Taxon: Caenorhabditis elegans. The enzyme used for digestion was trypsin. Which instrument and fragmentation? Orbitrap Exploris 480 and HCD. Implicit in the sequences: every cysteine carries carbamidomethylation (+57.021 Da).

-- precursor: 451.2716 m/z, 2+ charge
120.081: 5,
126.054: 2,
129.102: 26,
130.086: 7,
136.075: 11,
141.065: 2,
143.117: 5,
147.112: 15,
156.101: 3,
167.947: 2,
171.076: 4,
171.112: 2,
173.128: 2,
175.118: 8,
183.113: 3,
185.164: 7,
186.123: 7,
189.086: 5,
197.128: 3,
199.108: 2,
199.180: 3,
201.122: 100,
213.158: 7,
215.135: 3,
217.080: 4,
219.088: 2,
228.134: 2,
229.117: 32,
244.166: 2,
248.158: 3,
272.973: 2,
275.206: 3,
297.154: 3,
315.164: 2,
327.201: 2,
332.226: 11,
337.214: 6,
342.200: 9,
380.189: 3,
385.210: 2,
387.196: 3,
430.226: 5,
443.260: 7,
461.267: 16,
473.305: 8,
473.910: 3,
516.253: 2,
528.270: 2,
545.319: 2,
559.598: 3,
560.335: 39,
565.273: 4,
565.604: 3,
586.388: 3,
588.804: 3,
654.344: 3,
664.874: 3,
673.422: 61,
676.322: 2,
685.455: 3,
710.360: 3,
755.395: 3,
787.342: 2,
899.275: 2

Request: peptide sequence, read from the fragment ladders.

The precursor ion (m/z 451.2716, charge 2+) has a neutral mass of 900.529 Da.

Reading from the C-terminal end, the y series starts at water plus a proton (19.018):
y1 147.112: +128.094 = K
y2 275.206: +128.094 = K
y3 332.226: +57.020 = G
y4 461.267: +129.041 = E
y5 560.335: +99.068 = V
y6 673.422: +113.087 = L/I
MH+ - last y ion: 228.11 = a gap consistent with D + L/I, or E + V

Stepping through the b ions from the N-terminus, beginning from a proton (1.007):
b2 229.117: +228.110 = a gap consistent with D + L/I, or E + V, or M + P
b3 342.200: +113.083 = L/I

From these steps alone: [228.110]LVEGKK. L stands for leucine or isoleucine, which have the same mass.

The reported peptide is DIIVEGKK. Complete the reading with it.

DI weighs 228.111, for the gap of 228.110.
Peptide mass: 900.528 Da (calculated).

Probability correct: 99%
Interpreted peaks:
129.10 → y1-H2O+
130.09 → y1-NH3+
147.11 → y1+
185.16 → internal IV-CO
186.12 → internal GK
201.12 → a2+
213.16 → internal IV
229.12 → b2+
275.21 → y2+
297.15 → internal EGK-H2O
315.16 → internal EGK
332.23 → y3+
337.21 → y6++
342.20 → b3+
443.26 → y4-H2O+
461.27 → y4+
560.34 → y5+
673.42 → y6+